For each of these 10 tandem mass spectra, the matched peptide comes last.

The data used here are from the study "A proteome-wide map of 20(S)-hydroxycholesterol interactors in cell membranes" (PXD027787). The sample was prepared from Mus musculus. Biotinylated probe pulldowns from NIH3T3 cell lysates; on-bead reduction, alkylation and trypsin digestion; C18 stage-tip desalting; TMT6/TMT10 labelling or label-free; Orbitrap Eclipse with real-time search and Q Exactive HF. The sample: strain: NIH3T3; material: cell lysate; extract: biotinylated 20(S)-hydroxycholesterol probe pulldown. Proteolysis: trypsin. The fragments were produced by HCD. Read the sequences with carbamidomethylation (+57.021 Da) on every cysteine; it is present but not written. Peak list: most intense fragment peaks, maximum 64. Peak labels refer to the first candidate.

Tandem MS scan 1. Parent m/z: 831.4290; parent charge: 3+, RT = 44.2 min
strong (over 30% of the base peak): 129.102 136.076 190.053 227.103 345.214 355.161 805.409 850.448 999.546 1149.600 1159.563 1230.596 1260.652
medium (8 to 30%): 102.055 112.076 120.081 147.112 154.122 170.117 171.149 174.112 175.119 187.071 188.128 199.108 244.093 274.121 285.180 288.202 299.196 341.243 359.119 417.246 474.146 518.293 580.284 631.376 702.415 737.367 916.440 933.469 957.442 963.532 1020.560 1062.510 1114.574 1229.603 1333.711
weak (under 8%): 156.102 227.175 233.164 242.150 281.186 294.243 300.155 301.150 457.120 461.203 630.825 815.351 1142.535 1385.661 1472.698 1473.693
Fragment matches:
* 1159.563 = y10
* 805.409 = y7
* 1149.600 = b10
* 136.076 = Imm-Y
* 345.214 = y3
* 850.448 = b7
* 1230.596 = y11
* 129.102 = y1-H2O
* 227.103 = int. PE
* 355.161 = int. PEQ
* 963.532 = b8
* 580.284 = y10 2+
* 1333.711 = b12
* 120.081 = Imm-F
* 102.055 = Imm-E
* 187.071 = int. GE
* 199.108 = int. PT
* 737.367 = b6
* 1020.560 = b9
* 147.112 = y1
* 1062.510 = y9
* 916.440 = y8-NH3
* 933.469 = y8
* 227.175 = int. LL
* 300.155 = int. IGE
* 461.203 = int. PSFE
* 1142.535 = y10-NH3
Candidate: KYMNSLLIGELAPEQPSFEPTK
Conf.: confident, 99%
Alternative assignments: nothing close
Precursor mass error: -0.7 ppm
Source protein: Acyl-CoA (8-3)-desaturase (Fads1, Q920L1)
Measured neutral mass: 2491.265 Da
Order taken from the database: K1-L6, P16-E19, P20-T21

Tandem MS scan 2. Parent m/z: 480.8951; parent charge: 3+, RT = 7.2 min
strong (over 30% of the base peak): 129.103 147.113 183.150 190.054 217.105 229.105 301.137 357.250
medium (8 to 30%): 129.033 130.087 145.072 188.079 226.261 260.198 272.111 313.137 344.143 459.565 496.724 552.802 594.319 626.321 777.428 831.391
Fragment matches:
* 190.054 = b1
* 357.250 = y3
* 147.113 = y1
* 129.103 = y1-H2O
* 626.321 = y11 2+
* 594.319 = y11-CH4SO 2+
* 130.087 = y1-NH3
* 552.802 = y10 2+
* 459.565 = prec-CH4SO 3+
* 777.428 = y7
* 260.198 = y2
Candidate: [Acetyl]-M[Oxidation]M[Oxidation]NGRPGHEPLK
Conf.: confident, 99%
Alternative assignments: nothing close
Precursor mass error: -1.0 ppm
Source protein: NADH dehydrogenase [ubiquinone] 1 subunit C2 (Ndufc2, Q9CQ54)
Measured neutral mass: 1439.663 Da
Order taken from the database: N3-R5, P6-E9

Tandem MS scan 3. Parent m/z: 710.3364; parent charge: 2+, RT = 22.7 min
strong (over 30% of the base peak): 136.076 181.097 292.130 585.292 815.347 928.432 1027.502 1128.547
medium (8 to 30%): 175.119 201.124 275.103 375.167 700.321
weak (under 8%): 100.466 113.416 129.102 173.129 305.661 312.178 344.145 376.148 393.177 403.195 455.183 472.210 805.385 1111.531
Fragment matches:
* 1128.547 = y9
* 136.076 = Imm-Y
* 928.432 = y7
* 815.347 = y6
* 292.130 = b2
* 1027.502 = y8
* 585.292 = y4
* 700.321 = y5
* 375.167 = b3-H2O
* 175.119 = y1
* 275.103 = b2-NH3
* 201.124 = int. TV
* 393.177 = b3
* 472.210 = y3
* 344.145 = int. IDD
* 173.129 = int. TV-CO
* 1111.531 = y9-NH3
* 455.183 = y3-NH3
* 312.178 = y2
* 376.148 = b3-NH3
Candidate: YQTVIDDICHR
Conf.: confident, 99%
Alternative assignments: nothing close
Precursor mass error: -2.1 ppm
Source protein: Squalene synthase (Fdft1, P53798)
Measured neutral mass: 1418.658 Da
Order taken from the database: Y1-Q2

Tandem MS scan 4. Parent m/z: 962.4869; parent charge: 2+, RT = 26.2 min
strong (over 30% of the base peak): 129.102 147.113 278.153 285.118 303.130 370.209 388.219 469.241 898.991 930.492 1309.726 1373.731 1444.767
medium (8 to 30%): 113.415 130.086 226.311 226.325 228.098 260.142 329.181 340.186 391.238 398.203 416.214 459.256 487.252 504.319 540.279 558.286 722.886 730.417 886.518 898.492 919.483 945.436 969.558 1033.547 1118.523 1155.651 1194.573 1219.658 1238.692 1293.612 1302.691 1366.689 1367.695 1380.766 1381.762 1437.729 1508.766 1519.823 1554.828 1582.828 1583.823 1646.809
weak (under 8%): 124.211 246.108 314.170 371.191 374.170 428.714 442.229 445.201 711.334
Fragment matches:
* 930.492 = prec-CH4SO 2+
* 278.153 = y2
* 388.219 = a5
* 303.130 = b4
* 147.113 = y1
* 1444.767 = y13-CH4SO
* 285.118 = b4-H2O
* 1373.731 = y12-CH4SO
* 129.102 = y1-H2O
* 469.241 = b6-H2O
* 1155.651 = y10-CH4SO
* 398.203 = b5-H2O
* 416.214 = b5
* 886.518 = y7
* 1302.691 = y11-CH4SO
* 1219.658 = y10
* 459.256 = a6
* 1508.766 = y13
* 130.086 = y1-NH3
* 730.417 = y6
* 1437.729 = y12
* 969.558 = y8-CH4SO
* 391.238 = y3
* 487.252 = b6
* 1583.823 = b16-CH4SO iso1
* 504.319 = y4
* 540.279 = b7-H2O
* 1367.695 = y11 iso1
* 1033.547 = y8
* 260.142 = y2-H2O
* 1582.828 = b16-CH4SO
* 1366.689 = y11
* 329.181 = int. GTGI
* 1646.809 = b16
* 1194.573 = b12
* 558.286 = b7
* 228.098 = b3-H2O
* 340.186 = int. PEL
* 246.108 = b3
Candidate: SGTGIAAM[Oxidation]SVM[Oxidation]RPELIMK
Conf.: confident, 99%
Alternative assignments: nothing close
Precursor mass error: -1.8 ppm
Source protein: V-type proton ATPase 16 kDa proteolipid subunit c (Atp6v0c, P63082)
Measured neutral mass: 1922.959 Da
Order taken from the database: S1-T3, S9-V10, P13-E14

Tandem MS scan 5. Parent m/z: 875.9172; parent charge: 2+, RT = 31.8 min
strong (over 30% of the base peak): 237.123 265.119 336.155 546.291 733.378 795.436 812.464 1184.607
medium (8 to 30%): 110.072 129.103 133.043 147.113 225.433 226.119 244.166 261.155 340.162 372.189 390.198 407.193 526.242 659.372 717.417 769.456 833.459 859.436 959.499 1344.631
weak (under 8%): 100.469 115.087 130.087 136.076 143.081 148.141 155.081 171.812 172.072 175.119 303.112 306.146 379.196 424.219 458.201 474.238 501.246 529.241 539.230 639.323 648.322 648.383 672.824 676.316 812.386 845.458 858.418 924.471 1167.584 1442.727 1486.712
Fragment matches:
* 1184.607 = y10
* 265.119 = b2
* 237.123 = a2
* 336.155 = b3
* 546.291 = y5
* 659.372 = y6
* 129.103 = y1-H2O
* 1344.631 = y11
* 133.043 = Imm-C(cam)
* 390.198 = y3
* 407.193 = b4
* 526.242 = int. PQNW
* 372.189 = y3-H2O
* 261.155 = y2
* 226.119 = int. PQ
* 340.162 = int. PQN
* 147.113 = y1
* 959.499 = y8
* 136.076 = Imm-Y
* 303.112 = int. AAC
* 1167.584 = y10-NH3
* 639.323 = int. PQNWI
* 1486.712 = y13
* 379.196 = a4
* 845.458 = y7
* 115.087 = int. AA-CO
* 306.146 = int. YAA
* 672.824 = y11 2+
* 143.081 = int. AA
* 130.087 = y1-NH3
Candidate: TYAACPQNWIGVENK
Conf.: confident, 99%
Alternative assignments: nothing close
Precursor mass error: +3.1 ppm
Source protein: C-type lectin domain family 2 member D (Clec2d, Q91V08)
Measured neutral mass: 1749.820 Da
Order taken from the database: T1-Y2, P6-Q7, G11-V12

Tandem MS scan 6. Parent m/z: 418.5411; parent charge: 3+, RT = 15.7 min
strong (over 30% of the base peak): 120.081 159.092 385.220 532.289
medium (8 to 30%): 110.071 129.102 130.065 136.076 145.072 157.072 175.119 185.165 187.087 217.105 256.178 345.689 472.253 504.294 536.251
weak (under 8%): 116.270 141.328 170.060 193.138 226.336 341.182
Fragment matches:
* 159.092 = Imm-W
* 385.220 = b3
* 120.081 = Imm-F
* 532.289 = b4
* 504.294 = a4
* 129.102 = y1-H2O
* 472.253 = y4-CH4SO
* 536.251 = y4
* 256.178 = b2
Candidate: RVEFWNQM[Oxidation]K
Conf.: probable, 95%
Alternative assignments: nothing close
Precursor mass error: -0.6 ppm
Source protein: Transmembrane protein 101 (Tmem101, Q91VP7)
Measured neutral mass: 1252.601 Da
Order taken from the database: R1-V2, N6-K9

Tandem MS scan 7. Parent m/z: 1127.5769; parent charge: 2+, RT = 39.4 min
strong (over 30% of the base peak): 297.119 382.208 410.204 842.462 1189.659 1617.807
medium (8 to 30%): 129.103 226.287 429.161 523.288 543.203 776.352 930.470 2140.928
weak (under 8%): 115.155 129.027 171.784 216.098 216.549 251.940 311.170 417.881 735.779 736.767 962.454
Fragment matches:
* 297.119 = b3
* 410.204 = b4
* 382.208 = a4
* 842.462 = y7
* 1189.659 = y10
* 1617.807 = y14
* 523.288 = b5
* 429.161 = int. PSED
* 129.103 = y1-H2O
Candidate: [Gln->pyro-Glu]-QGQIINPSEDPHLPQEEVLK
Conf.: probable, 90%
Alternative assignments: nothing close
Precursor mass error: +5.1 ppm
Source protein: 2-oxoisovalerate dehydrogenase subunit alpha, mitochondrial (Bckdha, P50136)
Measured neutral mass: 2253.139 Da
Order taken from the database: Q1-Q3, P7-D10, P11-L13, P14-K20

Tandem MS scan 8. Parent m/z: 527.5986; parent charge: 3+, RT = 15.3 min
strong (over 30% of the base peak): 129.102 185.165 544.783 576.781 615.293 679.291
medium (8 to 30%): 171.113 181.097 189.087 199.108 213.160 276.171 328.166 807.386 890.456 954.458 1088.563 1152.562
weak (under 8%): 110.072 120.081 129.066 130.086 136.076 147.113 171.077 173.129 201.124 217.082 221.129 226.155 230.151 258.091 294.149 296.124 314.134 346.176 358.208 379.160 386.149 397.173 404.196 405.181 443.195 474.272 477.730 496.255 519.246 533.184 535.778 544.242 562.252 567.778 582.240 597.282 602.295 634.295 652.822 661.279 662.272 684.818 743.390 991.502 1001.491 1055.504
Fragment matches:
* 185.165 = a2
* 679.291 = y5
* 615.293 = y5-CH4SO
* 129.102 = y1-H2O
* 544.783 = y9-CH4SO 2+
* 576.781 = y9 2+
* 213.160 = b2
* 171.113 = int. PT-CO
* 199.108 = int. PT
* 890.456 = y7-CH4SO
* 807.386 = y6
* 276.171 = int. FK
* 181.097 = int. PT-H2O
* 954.458 = y7
* 328.166 = int. PTF-H2O
* 189.087 = int. TD-CO
* 1152.562 = y9
* 1088.563 = y9-CH4SO
* 743.390 = y6-CH4SO
* 474.272 = int. PTFK
* 120.081 = Imm-F
* 217.082 = int. TD
* 1055.504 = y8
* 991.502 = y8-CH4SO
* 294.149 = y2
* 147.113 = y1
* 652.822 = y11-CH4SO 2+
* 386.149 = int. PCQ
* 567.778 = y9-H2O 2+
* 684.818 = y11 2+
* 314.134 = int. TDP
* 634.295 = y10 2+
* 346.176 = int. PTF
* 130.086 = y1-NH3
* 404.196 = y6 2+
* 519.246 = y8-H2O 2+
* 226.155 = int. KP
* 296.124 = int. TDP-H2O
* 201.124 = int. VT
* 173.129 = int. VT-CO
* 602.295 = y10-CH4SO 2+
* 358.208 = y3-CH4SO
* 230.151 = y2-CH4SO
* 533.184 = int. PCQM[Oxidation]
* 258.091 = int. PC
* 405.181 = y3-NH3
* 582.240 = y4
* 477.730 = y7 2+
Candidate: LVTDPTFKPCQM[Oxidation]K
Conf.: confident, 99%
Alternative assignments: nothing close
Precursor mass error: +0.1 ppm
Source protein: Presequence protease, mitochondrial (Pitrm1, Q8K411)
Measured neutral mass: 1579.774 Da
Order taken from the database: L1-V2, C10-Q11

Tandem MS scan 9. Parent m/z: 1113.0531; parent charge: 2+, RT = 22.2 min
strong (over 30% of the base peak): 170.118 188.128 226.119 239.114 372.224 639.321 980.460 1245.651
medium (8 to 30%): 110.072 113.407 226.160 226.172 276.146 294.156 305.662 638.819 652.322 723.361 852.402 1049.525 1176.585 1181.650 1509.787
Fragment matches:
* 372.224 = y3
* 239.114 = b2
* 980.460 = b8
* 226.119 = int. QP
* 1245.651 = y11
* 110.072 = Imm-H
* 852.402 = b7
* 1509.787 = y14-CH4SO
* 652.322 = b5
* 1176.585 = b10
* 1049.525 = y9
* 723.361 = b6
* 1181.650 = y11-CH4SO
Candidate: HTVWQAEQPVSQM[Oxidation]TTLPQK
Conf.: probable, 90%
Alternative assignments: nothing close
Precursor mass error: -1.4 ppm
Source protein: Prostacyclin synthase (Ptgis, O35074)
Measured neutral mass: 2224.092 Da
Order taken from the database: H1-T2, V3-Q5, P9-V10, S11-L16, P17-K19

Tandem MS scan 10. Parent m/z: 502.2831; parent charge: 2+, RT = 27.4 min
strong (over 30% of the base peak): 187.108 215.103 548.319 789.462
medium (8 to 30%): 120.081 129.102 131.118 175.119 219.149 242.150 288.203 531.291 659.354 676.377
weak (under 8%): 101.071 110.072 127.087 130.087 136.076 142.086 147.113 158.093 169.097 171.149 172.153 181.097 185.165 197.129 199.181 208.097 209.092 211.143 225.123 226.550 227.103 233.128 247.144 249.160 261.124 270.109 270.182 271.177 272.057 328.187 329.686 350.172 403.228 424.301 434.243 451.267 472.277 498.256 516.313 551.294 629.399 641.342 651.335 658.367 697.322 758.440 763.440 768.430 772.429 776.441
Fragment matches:
* 548.319 = y4
* 187.108 = a2
* 789.462 = y6
* 215.103 = b2
* 288.203 = y2
* 676.377 = y5
* 175.119 = y1
* 242.150 = int. LQ
* 659.354 = y5-NH3
* 531.291 = y4-NH3
* 261.124 = int. PY
* 136.076 = Imm-Y
* 328.187 = b3
* 271.177 = y2-NH3
* 158.093 = y1-NH3
* 101.071 = Imm-Q
* 233.128 = int. PY-CO
* 772.429 = y6-NH3
* 451.267 = y3
* 434.243 = y3-NH3
Candidate: DVLQPYIR
Conf.: confident, 99%
Alternative assignments: nothing close
Precursor mass error: +1.8 ppm
Source protein: Metalloreductase STEAP3 (Steap3, Q8CI59)
Measured neutral mass: 1002.552 Da
Order taken from the database: D1-V2